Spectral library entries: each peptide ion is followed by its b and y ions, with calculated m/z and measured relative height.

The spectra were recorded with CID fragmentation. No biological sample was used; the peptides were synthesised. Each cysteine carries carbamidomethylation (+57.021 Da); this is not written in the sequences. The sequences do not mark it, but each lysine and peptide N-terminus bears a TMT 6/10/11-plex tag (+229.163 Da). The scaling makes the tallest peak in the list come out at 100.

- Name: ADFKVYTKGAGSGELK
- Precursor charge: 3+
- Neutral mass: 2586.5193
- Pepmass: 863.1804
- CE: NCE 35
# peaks
301.2073 | 5.1 (b1),
376.2757 | 23.1 (y1),
416.2343 | 30.8 (b2),
460.7839 | 5.1 (b4++),
489.3598 | 25.6 (y2),
510.3181 | 5.1 (b5++),
563.3027 | 5.1 (b3),
591.8498 | 7.7 (b6++),
618.4024 | 5.1 (y3),
642.3737 | 5.1 (b7++),
652.9006 | 15.4 (y9++),
675.4238 | 20.5 (y4),
703.4244 | 15.4 (y10++),
762.4559 | 28.2 (y5),
784.9561 | 30.8 (y11++),
819.4774 | 46.1 (y6),
821.0026 | 53.9 (b8++),
834.4902 | 100.0 (y12++),
849.5133 | 12.8 (b9++),
885.0319 | 35.9 (b10++),
890.5145 | 15.4 (y7),
913.5426 | 17.9 (b11++),
920.5605 | 17.9 (b4),
947.5359 | 48.7 (y8),
957.0586 | 17.9 (b12++),
985.5693 | 12.8 (b13++),
1013.1192 | 7.7 (y13++),
1019.6290 | 17.9 (b5),
1050.0907 | 66.7 (b14++),
1086.6534 | 89.7 (y14++),
1106.6327 | 25.6 (b15++),
1144.1669 | 28.2 (y15++),
1182.6923 | 12.8 (b6),
1283.7400 | 5.1 (b7),
1304.7938 | 7.7 (y9),
1405.8416 | 5.1 (y10),
1568.9048 | 10.3 (y11),
1667.9733 | 5.1 (y12)

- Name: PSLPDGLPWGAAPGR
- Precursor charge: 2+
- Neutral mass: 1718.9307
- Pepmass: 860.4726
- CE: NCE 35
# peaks
329.1932 | 5.0 (y3),
400.2303 | 3.0 (y4),
414.2550 | 21.0 (b2),
471.2674 | 2.0 (y5),
527.3391 | 31.0 (b3),
528.2889 | 7.0 (y6),
624.3918 | 1.0 (b4),
653.8488 | 1.0 (y13++),
714.3682 | 2.0 (y7),
739.4188 | 85.0 (b5),
796.4402 | 9.0 (b6),
811.4210 | 22.0 (y8),
909.5243 | 20.0 (b7),
924.5050 | 2.0 (y9),
981.5265 | 100.0 (y10),
1006.5771 | 1.0 (b8),
1096.5535 | 2.0 (y11),
1192.6564 | 3.0 (b9),
1193.6062 | 60.0 (y12),
1249.6779 | 2.0 (b10),
1306.6902 | 5.0 (y13),
1320.7150 | 4.0 (b11),
1391.7521 | 10.0 (b12),
1393.7223 | 3.0 (y14),
1545.8263 | 3.0 (b14)

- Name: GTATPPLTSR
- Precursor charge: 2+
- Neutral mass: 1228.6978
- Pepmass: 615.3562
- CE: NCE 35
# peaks
175.1190 | 3.0 (y1),
262.1510 | 3.0 (y2),
287.1917 | 11.0 (b1),
335.6978 | 2.0 (y6++),
363.1987 | 4.0 (y3),
388.2393 | 17.0 (b2),
459.2765 | 28.0 (b3),
476.2827 | 3.0 (y4),
560.3242 | 100.0 (b4),
573.3355 | 7.0 (y5),
657.3769 | 1.0 (b5),
670.3882 | 64.0 (y6),
754.4297 | 2.0 (b6),
771.4359 | 21.0 (y7),
842.4730 | 24.0 (y8),
867.5137 | 32.0 (b7),
943.5208 | 19.0 (y9),
968.5614 | 14.0 (b8),
1055.5934 | 16.0 (b9)

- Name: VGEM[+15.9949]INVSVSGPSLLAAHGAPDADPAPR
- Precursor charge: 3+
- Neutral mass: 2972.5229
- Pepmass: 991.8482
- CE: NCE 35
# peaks
440.2616 | 45.0 (y4),
515.3027 | 2.0 (b3),
552.2651 | 1.0 (y11++),
587.7836 | 1.0 (y12++),
626.3256 | 4.0 (y6),
662.3381 | 1.0 (b4),
741.3526 | 1.0 (y7),
775.4221 | 2.0 (b5),
838.4053 | 7.0 (y8),
856.9394 | 2.0 (y18++),
889.4651 | 4.0 (b6),
900.4554 | 2.0 (y19++),
909.4424 | 2.0 (y9),
949.9896 | 3.0 (y20++),
966.4639 | 10.0 (y10),
1004.5404 | 2.0 (b18++),
1033.0511 | 3.0 (b19++),
1068.5697 | 15.0 (b20++),
1075.5656 | 2.0 (b8),
1103.5228 | 5.0 (y11),
1156.6033 | 3.0 (y24++),
1174.5599 | 17.0 (y12),
1210.1281 | 1.0 (b23++),
1245.5970 | 3.0 (y13),
1261.6660 | 3.0 (b10),
1267.6416 | 100.0 (b24++),
1318.6874 | 2.0 (b11),
1351.6865 | 2.0 (b26++),
1358.6812 | 2.0 (y14),
1728.9403 | 1.0 (b15),
1799.9774 | 1.0 (b16),
1871.0145 | 3.0 (b17)

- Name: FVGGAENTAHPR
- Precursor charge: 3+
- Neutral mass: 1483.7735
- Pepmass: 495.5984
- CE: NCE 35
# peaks
175.1190 | 10.0 (y1),
205.1190 | 11.0 (y3++),
240.6375 | 6.0 (y4++),
272.1717 | 100.0 (y2),
291.1613 | 13.0 (y5++),
348.1828 | 30.0 (y6++),
377.2386 | 6.0 (b1),
409.2306 | 82.0 (y3),
412.7041 | 12.0 (y7++),
476.3070 | 13.0 (b2),
480.2677 | 93.0 (y4),
505.2441 | 3.0 (y10++),
533.3285 | 14.0 (b3),
554.7783 | 2.0 (y11++),
581.3154 | 39.0 (y5),
590.3500 | 65.0 (b4),
607.3118 | 59.0 (b10++),
655.8382 | 5.0 (b11++),
661.3871 | 90.0 (b5),
695.3583 | 42.0 (y6),
790.4297 | 61.0 (b6),
824.4009 | 4.0 (y7),
904.4726 | 13.0 (b7),
1005.5203 | 3.0 (b8),
1076.5574 | 15.0 (b9)

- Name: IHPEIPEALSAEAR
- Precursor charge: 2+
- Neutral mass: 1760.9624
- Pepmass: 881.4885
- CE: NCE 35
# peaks
343.2543 | 26.0 (b1),
446.2358 | 1.0 (y4),
472.2458 | 1.0 (y9++),
480.3132 | 43.0 (b2),
533.2678 | 2.0 (y5),
558.8162 | 3.0 (b8++),
577.3660 | 2.0 (b3),
615.3582 | 2.0 (b9++),
641.8355 | 1.0 (y12++),
646.3519 | 3.0 (y6),
658.8742 | 2.0 (b10++),
706.4086 | 14.0 (b4),
710.3650 | 13.0 (y13++),
717.3890 | 14.0 (y7),
758.9141 | 5.0 (b12++),
794.4326 | 2.0 (b13++),
819.4926 | 25.0 (b5),
846.4316 | 3.0 (y8),
943.4843 | 39.0 (y9),
1045.5880 | 8.0 (b7),
1056.5684 | 19.0 (y10),
1116.6251 | 1.0 (b8),
1185.6110 | 10.0 (y11),
1229.7091 | 2.0 (b9),
1282.6637 | 100.0 (y12),
1419.7227 | 33.0 (y13),
1516.8209 | 8.0 (b12),
1587.8580 | 2.0 (b13)

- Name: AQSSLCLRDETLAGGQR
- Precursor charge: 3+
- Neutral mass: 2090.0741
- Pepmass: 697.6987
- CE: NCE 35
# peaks
301.2073 | 10.0 (b1),
303.1775 | 2.0 (y2),
360.1990 | 2.0 (y3),
417.2205 | 17.0 (y4),
429.2659 | 11.0 (b2),
488.2576 | 29.0 (y5),
516.2979 | 8.0 (b3),
551.7836 | 5.0 (y10++),
573.3185 | 21.0 (b8++),
601.3416 | 20.0 (y6),
603.3300 | 22.0 (b4),
608.3256 | 11.0 (y11++),
630.8320 | 100.0 (b9++),
688.3410 | 6.0 (y12++),
702.3893 | 23.0 (y7),
716.4140 | 26.0 (b5),
744.8830 | 7.0 (y13++),
745.8772 | 26.0 (b11++),
788.3990 | 20.0 (y14++),
802.4192 | 43.0 (b12++),
831.4319 | 52.0 (y8),
837.9377 | 37.0 (b13++),
866.4485 | 34.0 (b14++),
876.4446 | 25.0 (b6),
894.9592 | 40.0 (b15++),
895.9443 | 41.0 (y16++),
946.4589 | 36.0 (y9),
958.9885 | 78.0 (b16++),
989.5287 | 11.0 (b7),
1102.5599 | 2.0 (y10)

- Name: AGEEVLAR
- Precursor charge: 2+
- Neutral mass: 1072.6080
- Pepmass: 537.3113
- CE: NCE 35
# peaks
175.1190 | 33.0 (y1),
229.6579 | 15.0 (y4++),
246.1561 | 4.0 (y2),
301.2073 | 16.0 (b1),
358.2288 | 11.0 (b2),
359.2401 | 8.0 (y3),
458.3085 | 81.0 (y4),
487.2714 | 47.0 (b3),
587.3511 | 43.0 (y5),
616.3140 | 100.0 (b4),
715.3824 | 97.0 (b5),
716.3937 | 20.0 (y6),
773.4152 | 36.0 (y7),
828.4664 | 79.0 (b6),
899.5035 | 72.0 (b7)

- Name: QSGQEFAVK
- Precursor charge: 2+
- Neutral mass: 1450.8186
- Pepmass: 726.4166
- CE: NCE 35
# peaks
358.2288 | 33.0 (b1),
376.2757 | 64.9 (y1),
445.2608 | 10.3 (b2),
475.3441 | 33.0 (y2),
502.2823 | 5.2 (b3),
504.2898 | 7.2 (y7++),
546.3813 | 21.7 (y3),
547.8058 | 4.1 (y8++),
630.3409 | 24.7 (b4),
693.4497 | 100.0 (y4),
759.3834 | 46.4 (b5),
822.4922 | 16.5 (y5),
906.4518 | 17.5 (b6),
950.5508 | 7.2 (y6),
977.4890 | 35.1 (b7),
1007.5723 | 16.5 (y7),
1076.5574 | 72.2 (b8),
1094.6044 | 57.7 (y8)

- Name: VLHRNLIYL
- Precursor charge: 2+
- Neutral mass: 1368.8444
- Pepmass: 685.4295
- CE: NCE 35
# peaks
295.1652 | 5.0 (y2),
329.2386 | 11.0 (b1),
368.2450 | 2.0 (b4++),
425.2664 | 8.0 (b5++),
442.3227 | 8.0 (b2),
464.7718 | 1.0 (y7++),
481.8085 | 33.0 (b6++),
521.3334 | 2.0 (y4),
538.3505 | 99.0 (b7++),
579.3816 | 6.0 (b3),
619.8822 | 100.0 (b8++),
635.3763 | 4.0 (y5),
735.4827 | 2.0 (b4),
791.4774 | 6.0 (y6),
928.5363 | 13.0 (y7),
962.6097 | 4.0 (b6),
1041.6204 | 21.0 (y8),
1075.6937 | 8.0 (b7)

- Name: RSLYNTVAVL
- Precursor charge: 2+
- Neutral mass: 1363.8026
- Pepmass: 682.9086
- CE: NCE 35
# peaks
432.2505 | 2.0 (b5++),
473.3033 | 2.0 (b2),
482.7743 | 10.0 (b6++),
532.3085 | 28.0 (b7++),
567.8271 | 100.0 (b8++),
617.3613 | 75.0 (b9++),
749.4507 | 1.0 (b4),
863.4937 | 1.0 (b5),
964.5413 | 2.0 (b6),
1063.6097 | 4.0 (b7),
1134.6469 | 9.0 (b8)

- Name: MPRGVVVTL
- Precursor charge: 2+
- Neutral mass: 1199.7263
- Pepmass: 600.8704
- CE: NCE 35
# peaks
233.1496 | 16.0 (y2),
332.2180 | 1.3 (y3),
336.1967 | 4.0 (b4++),
361.2107 | 26.7 (b1),
372.2423 | 12.0 (y7++),
385.7309 | 13.3 (b5++),
435.2651 | 28.0 (b6++),
458.2635 | 2.7 (b2),
484.7993 | 42.7 (b7++),
535.3231 | 100.0 (b8++),
614.3646 | 6.7 (b3),
743.4774 | 2.7 (y7),
770.4545 | 5.3 (b5),
840.5302 | 50.7 (y8),
869.5229 | 21.3 (b6),
968.5912 | 30.7 (b7),
1069.6389 | 4.0 (b8)